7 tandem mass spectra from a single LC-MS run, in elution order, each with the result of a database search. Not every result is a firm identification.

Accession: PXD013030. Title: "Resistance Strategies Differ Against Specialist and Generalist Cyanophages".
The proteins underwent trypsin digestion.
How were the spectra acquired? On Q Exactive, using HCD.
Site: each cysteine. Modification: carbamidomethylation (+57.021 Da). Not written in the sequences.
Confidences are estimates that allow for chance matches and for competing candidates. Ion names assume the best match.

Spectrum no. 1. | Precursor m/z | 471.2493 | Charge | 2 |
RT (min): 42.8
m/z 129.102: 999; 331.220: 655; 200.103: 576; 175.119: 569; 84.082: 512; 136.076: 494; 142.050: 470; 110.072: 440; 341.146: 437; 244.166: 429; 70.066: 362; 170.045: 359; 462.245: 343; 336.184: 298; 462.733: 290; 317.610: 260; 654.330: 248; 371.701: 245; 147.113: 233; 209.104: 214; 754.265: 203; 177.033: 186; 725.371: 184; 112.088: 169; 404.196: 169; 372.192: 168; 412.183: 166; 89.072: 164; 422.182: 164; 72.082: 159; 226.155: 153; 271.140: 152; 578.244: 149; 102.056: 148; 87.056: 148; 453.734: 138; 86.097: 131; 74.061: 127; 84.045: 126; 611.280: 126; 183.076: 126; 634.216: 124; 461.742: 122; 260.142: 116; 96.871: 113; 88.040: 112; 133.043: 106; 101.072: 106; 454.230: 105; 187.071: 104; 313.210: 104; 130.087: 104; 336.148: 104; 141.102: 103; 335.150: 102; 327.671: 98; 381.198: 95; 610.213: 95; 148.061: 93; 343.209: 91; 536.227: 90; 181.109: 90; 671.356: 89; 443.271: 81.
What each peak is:
m/z 70.066: immonium P
m/z 84.045: immonium Q-NH3
m/z 88.040: immonium D
m/z 101.072: immonium Q
m/z 112.088: immonium R-NH3
m/z 175.119: y1
m/z 183.076: b2-NH3
m/z 200.103: b2
m/z 271.140: b3
m/z 313.210: y2-H2O
m/z 327.671: y5-NH3(2+)
m/z 331.220: y2
m/z 336.184: y5(2+)
m/z 341.146: internal-PQD
m/z 371.701: y6(2+)
m/z 412.183: internal-APQD
m/z 462.245: precursor-H2O(2+)
m/z 462.733: precursor-NH3(2+)
m/z 611.280: b6
m/z 654.330: y5-NH3
m/z 671.356: y5
m/z 725.371: y6-NH3
Top candidate: AQAPQDRR [weak, 45%]; or none of these [weak, 55%]
Neutral mass: 940.484 Da

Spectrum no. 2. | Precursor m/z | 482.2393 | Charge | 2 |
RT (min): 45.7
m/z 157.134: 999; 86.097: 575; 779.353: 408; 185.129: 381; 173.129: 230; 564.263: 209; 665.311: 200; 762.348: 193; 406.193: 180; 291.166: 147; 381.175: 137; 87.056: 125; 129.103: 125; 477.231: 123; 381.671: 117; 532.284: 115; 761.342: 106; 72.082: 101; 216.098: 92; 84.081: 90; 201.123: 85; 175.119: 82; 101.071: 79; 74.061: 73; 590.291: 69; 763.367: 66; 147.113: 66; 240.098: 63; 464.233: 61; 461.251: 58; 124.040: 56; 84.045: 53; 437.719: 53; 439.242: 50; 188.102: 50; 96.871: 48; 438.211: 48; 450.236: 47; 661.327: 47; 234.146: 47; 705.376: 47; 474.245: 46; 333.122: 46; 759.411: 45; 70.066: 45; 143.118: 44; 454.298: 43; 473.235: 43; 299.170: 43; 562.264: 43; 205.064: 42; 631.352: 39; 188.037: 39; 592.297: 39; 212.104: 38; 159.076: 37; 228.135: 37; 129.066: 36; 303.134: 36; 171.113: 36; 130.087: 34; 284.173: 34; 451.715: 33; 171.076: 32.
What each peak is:
m/z 72.082: immonium V
m/z 84.045: immonium Q-NH3
m/z 101.071: immonium Q
m/z 175.119: y1
m/z 205.064: b2
m/z 333.122: b3
m/z 450.236: precursor-CH4SO(2+)
m/z 461.251: y5
m/z 473.235: precursor-H2O(2+)
m/z 532.284: y6
m/z 631.352: y7
m/z 759.411: y8
Top candidate: GM(ox)QVAAASGR [weak, 60%]; or none of these [weak, 40%]
Neutral mass: 962.464 Da

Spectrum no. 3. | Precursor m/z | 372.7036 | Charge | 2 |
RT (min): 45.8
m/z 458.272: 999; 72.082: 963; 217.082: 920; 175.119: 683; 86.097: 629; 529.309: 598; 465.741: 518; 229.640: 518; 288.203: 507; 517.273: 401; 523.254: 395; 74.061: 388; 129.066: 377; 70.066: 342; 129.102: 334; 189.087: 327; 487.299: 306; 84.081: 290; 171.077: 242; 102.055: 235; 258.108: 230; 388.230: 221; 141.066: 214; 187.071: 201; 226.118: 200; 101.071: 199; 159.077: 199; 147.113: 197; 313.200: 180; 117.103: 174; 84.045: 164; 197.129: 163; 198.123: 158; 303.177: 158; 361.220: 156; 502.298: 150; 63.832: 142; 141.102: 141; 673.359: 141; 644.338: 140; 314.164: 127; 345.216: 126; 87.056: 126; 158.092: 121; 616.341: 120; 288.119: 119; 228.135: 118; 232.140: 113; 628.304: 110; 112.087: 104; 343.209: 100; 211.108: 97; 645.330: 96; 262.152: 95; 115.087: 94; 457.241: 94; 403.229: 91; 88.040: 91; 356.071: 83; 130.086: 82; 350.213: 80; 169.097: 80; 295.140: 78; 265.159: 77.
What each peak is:
m/z 72.082: immonium V
m/z 84.045: immonium E-H2O
m/z 101.071: immonium Q
m/z 102.055: immonium E
m/z 112.087: immonium R-NH3
m/z 158.092: y1-NH3
m/z 175.119: y1
m/z 211.108: b2-NH3
m/z 228.135: b2
m/z 232.140: y2
m/z 313.200: y3-H2O
m/z 314.164: y6-H2O(2+)
m/z 388.230: y4
m/z 517.273: y5
m/z 628.304: y6-NH3
m/z 645.330: y6
Top candidate: VQEGVGR [strong, 90%]
Modified residues: none | Elemental formula: C30H53N11O11 | Neutral mass: 743.393 Da

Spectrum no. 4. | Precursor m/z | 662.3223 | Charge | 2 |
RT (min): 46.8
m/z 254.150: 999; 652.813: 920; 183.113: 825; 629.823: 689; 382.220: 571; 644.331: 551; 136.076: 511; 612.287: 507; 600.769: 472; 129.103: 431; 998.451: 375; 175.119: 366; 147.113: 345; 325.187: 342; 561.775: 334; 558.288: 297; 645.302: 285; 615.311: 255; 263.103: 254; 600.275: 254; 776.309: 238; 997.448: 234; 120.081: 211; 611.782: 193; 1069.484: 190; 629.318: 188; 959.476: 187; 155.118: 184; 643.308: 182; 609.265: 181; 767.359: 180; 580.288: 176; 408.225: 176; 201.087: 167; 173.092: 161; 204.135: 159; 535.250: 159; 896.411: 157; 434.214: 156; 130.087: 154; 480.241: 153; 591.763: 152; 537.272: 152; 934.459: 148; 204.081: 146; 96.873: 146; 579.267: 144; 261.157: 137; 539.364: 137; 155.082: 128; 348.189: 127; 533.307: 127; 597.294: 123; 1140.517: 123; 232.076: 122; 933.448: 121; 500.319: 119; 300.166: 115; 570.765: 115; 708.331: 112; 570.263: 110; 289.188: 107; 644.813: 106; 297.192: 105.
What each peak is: -
Top candidate: unknown
Neutral mass: 1322.630 Da

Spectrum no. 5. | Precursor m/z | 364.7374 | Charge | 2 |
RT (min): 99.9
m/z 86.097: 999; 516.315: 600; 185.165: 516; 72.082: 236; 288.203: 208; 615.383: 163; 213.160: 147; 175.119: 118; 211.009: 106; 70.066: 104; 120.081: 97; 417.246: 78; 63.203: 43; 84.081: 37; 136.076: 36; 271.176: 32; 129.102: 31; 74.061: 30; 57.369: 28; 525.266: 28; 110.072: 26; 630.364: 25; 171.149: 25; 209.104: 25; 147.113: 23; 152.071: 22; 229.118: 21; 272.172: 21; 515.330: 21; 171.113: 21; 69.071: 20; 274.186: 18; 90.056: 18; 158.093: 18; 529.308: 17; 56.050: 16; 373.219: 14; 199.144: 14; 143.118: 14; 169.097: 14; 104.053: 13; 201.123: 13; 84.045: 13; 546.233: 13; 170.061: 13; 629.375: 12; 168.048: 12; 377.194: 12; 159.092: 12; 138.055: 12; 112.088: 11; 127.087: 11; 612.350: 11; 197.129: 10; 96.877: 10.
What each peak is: -
Top candidate: none found
Neutral mass: 727.460 Da

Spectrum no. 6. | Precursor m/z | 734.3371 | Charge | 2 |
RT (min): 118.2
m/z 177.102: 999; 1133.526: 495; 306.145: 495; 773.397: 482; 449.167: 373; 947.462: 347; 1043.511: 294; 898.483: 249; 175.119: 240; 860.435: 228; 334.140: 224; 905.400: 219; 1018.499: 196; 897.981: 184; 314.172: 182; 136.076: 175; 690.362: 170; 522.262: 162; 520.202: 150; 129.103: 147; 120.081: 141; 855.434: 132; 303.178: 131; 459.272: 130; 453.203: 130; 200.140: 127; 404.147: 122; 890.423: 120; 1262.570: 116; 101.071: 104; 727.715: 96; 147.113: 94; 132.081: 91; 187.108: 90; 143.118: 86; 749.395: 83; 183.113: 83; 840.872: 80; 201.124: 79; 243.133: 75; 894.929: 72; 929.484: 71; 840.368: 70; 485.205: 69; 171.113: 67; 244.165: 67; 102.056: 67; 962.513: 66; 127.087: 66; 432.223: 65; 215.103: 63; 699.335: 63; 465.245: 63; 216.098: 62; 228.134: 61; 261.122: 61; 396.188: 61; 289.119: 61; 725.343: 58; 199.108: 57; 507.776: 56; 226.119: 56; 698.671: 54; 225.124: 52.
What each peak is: -
Top candidate: no confident match
Neutral mass: 1466.660 Da

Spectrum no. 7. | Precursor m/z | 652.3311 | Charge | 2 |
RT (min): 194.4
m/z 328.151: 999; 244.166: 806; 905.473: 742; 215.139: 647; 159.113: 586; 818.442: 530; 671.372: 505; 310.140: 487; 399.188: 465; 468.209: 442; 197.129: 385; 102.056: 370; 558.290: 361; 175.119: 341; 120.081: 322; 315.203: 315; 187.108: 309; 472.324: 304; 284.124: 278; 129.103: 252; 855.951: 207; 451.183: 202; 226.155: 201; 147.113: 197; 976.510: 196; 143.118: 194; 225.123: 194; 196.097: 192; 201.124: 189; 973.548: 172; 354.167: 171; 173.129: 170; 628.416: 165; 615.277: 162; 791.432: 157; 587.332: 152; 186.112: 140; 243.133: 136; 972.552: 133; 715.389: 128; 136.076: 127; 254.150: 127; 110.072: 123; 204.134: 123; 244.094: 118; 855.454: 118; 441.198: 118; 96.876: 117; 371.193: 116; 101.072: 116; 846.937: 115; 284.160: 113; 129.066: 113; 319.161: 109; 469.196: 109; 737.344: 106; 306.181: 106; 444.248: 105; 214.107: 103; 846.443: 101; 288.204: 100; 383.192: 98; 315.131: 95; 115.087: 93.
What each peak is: -
Top candidate: unassigned
Neutral mass: 1302.648 Da